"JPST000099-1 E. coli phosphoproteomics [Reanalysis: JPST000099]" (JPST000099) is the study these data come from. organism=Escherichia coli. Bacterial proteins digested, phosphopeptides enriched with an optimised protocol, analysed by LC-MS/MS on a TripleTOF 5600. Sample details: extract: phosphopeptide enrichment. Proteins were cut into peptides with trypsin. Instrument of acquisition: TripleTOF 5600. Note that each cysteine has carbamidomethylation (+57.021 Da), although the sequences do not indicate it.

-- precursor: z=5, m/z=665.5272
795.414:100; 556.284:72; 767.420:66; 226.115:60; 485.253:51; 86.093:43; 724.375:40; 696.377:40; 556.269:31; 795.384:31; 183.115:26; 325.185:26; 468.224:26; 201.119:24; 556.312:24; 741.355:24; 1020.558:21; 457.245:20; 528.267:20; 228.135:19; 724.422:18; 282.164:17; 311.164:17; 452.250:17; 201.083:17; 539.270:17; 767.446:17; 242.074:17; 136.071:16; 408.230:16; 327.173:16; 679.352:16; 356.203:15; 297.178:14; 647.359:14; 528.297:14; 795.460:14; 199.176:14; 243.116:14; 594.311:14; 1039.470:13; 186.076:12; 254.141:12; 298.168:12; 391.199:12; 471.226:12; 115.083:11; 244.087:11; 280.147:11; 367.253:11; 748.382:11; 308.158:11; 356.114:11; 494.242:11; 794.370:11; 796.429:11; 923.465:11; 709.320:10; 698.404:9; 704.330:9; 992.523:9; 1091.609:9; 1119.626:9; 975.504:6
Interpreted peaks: 356.203 [b4]; 485.253 [b5 +E]; 556.284 [b6 +A]; 327.173 [b7^2 +P]; 724.375 [b8 +A]; 795.414 [b9 +A]; 468.224 [b5-NH3]; 795.384 [b17-NH3^2]; 696.377 [a8]; 767.420 [a9]; 228.135 [int GLG]; 325.185 [int PQV]
Candidates, best first:
#1 RAAGEAPAAPQVTAEDASASLAELLNAGLGGSDNE (60%)
#2 another sequence or form (40%)
Measured neutral mass: 3322.600 Da